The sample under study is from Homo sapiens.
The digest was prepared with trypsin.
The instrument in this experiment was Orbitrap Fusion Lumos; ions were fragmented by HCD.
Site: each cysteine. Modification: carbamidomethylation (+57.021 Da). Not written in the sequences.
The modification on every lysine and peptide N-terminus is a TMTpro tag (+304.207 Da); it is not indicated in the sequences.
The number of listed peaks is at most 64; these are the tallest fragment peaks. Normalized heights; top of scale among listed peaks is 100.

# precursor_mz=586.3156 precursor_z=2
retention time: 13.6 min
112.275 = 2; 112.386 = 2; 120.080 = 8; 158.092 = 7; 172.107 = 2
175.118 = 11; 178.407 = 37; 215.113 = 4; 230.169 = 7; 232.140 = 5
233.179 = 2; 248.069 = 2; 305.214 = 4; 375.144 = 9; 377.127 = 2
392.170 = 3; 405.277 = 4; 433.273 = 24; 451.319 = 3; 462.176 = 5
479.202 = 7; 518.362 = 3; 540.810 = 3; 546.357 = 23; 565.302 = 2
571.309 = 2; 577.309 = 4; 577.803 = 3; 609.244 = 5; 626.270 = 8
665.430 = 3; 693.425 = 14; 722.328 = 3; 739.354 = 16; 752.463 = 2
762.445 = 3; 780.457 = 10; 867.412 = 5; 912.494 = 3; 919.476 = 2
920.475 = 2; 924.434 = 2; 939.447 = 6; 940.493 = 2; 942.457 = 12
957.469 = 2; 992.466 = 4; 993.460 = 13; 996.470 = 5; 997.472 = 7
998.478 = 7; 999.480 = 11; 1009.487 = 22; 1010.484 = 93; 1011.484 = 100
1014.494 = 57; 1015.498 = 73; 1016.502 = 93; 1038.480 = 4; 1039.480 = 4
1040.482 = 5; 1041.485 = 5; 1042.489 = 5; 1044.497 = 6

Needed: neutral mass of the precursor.
That works out to 1170.617 Da: (m/z − 1.00728) × 2.

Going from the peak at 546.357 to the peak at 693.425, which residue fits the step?
Here the gap is 147.068, a match for phenylalanine (F) with its residue mass of 147.068.

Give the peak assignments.
120.08 is immonium F | 158.09 is y1-17 | 175.12 is y1 | 215.11 is y2-17 | 232.14 is y2 | 305.21 is tag ion | 375.14 is y3-17 | 392.17 is y3 | 405.28 is a1 | 433.27 is b1 | 462.18 is y4-17 | 479.20 is y4 | 518.36 is a2 | 546.36 is b2 | 577.31 is parent-18(2+) | 577.80 is parent-17(2+) | 609.24 is y5-17 | 626.27 is y5 | 665.43 is a3 | 693.43 is b3 | 722.33 is y6-17 | 739.35 is y6 | 752.46 is a4 | 762.45 is b4-18 | 780.46 is b4 | 912.49 is a5 | 940.49 is b5

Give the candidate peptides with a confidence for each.
1. QIFSCGR [secure]